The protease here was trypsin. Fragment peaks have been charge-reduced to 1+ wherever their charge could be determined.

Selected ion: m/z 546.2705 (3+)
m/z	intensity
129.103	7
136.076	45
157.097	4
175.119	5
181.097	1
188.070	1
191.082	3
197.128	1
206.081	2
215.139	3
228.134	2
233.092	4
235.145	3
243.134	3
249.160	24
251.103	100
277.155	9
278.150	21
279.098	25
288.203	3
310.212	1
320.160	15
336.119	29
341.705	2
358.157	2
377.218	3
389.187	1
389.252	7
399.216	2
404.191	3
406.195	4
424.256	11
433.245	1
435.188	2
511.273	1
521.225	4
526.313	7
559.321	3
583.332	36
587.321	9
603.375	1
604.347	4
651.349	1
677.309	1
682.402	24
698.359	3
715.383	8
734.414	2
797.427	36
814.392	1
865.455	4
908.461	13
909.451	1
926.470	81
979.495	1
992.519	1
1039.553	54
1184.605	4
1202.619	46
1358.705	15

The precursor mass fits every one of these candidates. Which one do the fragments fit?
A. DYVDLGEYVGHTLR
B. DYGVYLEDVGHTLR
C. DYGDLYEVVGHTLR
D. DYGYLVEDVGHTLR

The answer is B. Matched fragment ions of the b and y series: 9 for A, 17 for B, 11 for C and 14 for D.

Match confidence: 99%
Labelled peaks: 251.103 is a2; 926.470 is y8; 1039.553 is y9; 1202.619 is y10; 136.076 is immonium Y; 583.332 is y5; 797.427 is y7; 336.119 is b3; 279.098 is b2; 249.160 is int. YL-CO; 682.402 is y6; 1358.705 is y12; 320.160 is int. YGV; 908.461 is y8-H2O; 277.155 is int. YL; 526.313 is y4; 129.103 is int. GV-CO; 389.252 is y3; 175.119 is y1; 406.195 is int. YLE; 157.097 is int. GV; 521.225 is int. YLED; 1184.605 is y10-H2O; 288.203 is y2; 243.134 is int. LE; 215.139 is int. TL; 399.216 is y7(2+); 341.705 is y6(2+); 435.188 is b4; 651.349 is y11(2+); 909.451 is y8-NH3; 433.245 is int. GVYL; 197.128 is int. TL-H2O; 511.273 is y9-H2O(2+)